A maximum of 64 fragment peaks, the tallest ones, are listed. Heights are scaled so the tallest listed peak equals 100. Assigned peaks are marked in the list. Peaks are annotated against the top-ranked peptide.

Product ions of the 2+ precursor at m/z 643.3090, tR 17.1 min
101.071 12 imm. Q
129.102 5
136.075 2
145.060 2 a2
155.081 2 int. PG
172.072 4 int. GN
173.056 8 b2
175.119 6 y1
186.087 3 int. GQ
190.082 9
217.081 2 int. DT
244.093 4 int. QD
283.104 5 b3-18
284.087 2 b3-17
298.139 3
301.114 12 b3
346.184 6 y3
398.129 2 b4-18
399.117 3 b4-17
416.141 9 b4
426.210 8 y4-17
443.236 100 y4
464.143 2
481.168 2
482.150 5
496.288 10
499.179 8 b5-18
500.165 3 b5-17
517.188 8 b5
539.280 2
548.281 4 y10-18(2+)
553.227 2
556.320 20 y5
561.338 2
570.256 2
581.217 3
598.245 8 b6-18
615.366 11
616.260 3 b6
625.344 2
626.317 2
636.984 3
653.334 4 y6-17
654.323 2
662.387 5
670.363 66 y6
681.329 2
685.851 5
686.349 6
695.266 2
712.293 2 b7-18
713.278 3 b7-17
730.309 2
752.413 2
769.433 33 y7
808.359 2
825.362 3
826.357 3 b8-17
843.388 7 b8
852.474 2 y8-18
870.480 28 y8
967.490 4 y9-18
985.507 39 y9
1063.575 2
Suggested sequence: DGQDTVNLPGNR
Estimated confidence: 99%
Alternatives: n/a
Modified residues: none; Elemental formula: C51H84N18O21; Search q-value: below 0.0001; From protein: Prepilin-type N-terminal cleavage/methylation domain-containing protein (Amuc_1523, B2ULF7); Precursor neutral mass: 1284.603 Da

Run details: The sample derives from Akkermansia muciniphila ATCC BAA-835. Experimental condition: strain: MucT (ATCC BAA-835); material: cells; medium: basal medium; treatment: vehicle control; time: 12 h. Proteins were proteolysed with trypsin. Instrument and fragmentation method: Orbitrap Exploris 480, HCD.